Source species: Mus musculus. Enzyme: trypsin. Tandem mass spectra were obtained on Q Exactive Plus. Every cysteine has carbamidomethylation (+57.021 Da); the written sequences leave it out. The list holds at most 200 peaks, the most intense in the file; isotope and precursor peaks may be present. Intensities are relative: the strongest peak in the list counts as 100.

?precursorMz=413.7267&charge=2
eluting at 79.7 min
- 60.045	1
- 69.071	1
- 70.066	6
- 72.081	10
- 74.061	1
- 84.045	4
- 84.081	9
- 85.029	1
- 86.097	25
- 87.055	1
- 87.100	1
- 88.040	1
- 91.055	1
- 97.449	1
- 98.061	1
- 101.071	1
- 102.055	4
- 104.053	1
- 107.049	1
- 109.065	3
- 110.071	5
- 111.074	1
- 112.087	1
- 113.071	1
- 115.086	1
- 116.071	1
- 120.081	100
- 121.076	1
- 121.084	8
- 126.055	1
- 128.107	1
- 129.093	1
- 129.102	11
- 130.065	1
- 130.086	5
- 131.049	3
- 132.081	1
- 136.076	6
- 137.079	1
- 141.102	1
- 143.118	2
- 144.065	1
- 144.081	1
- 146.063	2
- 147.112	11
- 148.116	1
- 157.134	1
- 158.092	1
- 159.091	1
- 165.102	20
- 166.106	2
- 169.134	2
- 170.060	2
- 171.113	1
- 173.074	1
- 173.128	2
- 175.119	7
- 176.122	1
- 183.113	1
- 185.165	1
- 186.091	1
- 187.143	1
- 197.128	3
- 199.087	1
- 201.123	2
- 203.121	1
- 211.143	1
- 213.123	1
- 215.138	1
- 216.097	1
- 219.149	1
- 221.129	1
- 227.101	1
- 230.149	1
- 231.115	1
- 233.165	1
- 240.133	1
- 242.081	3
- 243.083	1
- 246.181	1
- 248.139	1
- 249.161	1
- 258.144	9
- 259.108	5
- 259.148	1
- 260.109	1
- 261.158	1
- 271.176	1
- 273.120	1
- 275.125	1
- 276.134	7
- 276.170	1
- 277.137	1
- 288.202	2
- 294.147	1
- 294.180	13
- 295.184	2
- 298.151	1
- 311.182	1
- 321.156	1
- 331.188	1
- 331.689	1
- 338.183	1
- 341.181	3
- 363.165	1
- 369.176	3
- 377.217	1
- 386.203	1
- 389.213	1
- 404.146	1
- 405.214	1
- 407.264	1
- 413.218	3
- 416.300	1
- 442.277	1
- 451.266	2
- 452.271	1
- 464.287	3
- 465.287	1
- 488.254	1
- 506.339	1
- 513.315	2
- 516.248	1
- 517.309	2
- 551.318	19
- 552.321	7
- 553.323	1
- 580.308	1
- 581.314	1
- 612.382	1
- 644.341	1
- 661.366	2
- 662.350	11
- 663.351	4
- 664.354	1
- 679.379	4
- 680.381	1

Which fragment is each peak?
147.11 -> y1 +K, 294.18 -> y2 +F, 407.26 -> y3 +L, 464.29 -> y4 +G, 551.32 -> y5 +S, 679.38 -> y6 +Q, 276.13 -> b2 +FQ, 363.17 -> b3 +S, 129.10 -> y1-H2O, 130.09 -> y1-NH3, 276.17 -> y2-H2O, 661.37 -> y6-H2O, 662.35 -> y6-NH3, 331.19 -> y6-H2O++, 259.11 -> b2-NH3, 516.25 -> b5-NH3, 248.14 -> a2, 405.21 -> parent-NH3++, 143.12 -> int(GL-CO), 171.11 -> int(GL), 216.10 -> int(QS), 233.17 -> int(LF-CO), 240.13 -> int(SGL-H2O), 258.14 -> int(SGL), 261.16 -> int(LF), 273.12 -> int(QSG), 386.20 -> int(QSGL), 60.05 -> imm. S, 84.05 -> imm. Q-NH3, 84.08 -> imm. K-NH3, 86.10 -> imm. L/I, 101.07 -> imm. Q, 120.08 -> imm. F, 87.10 -> imm. L/I isotope, 121.08 -> imm. F isotope, 148.12 -> y1 isotope, 259.15 -> int(SGL) isotope, 260.11 -> b2-NH3 isotope, 277.14 -> b2 isotope, 295.18 -> y2 isotope, 331.69 -> y6-H2O++ isotope, 465.29 -> y4 isotope, 552.32 -> y5 isotope, 553.32 -> y5 2nd isotope, 663.35 -> y6-NH3 isotope, 664.35 -> y6-NH3 2nd isotope, 680.38 -> y6 isotope

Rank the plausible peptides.
FQSGLFK 0.99

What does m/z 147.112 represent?
The peak at m/z 147.112 is the ion y1, which here means the last residue (K), charge 1+.

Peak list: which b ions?
b2 and b3.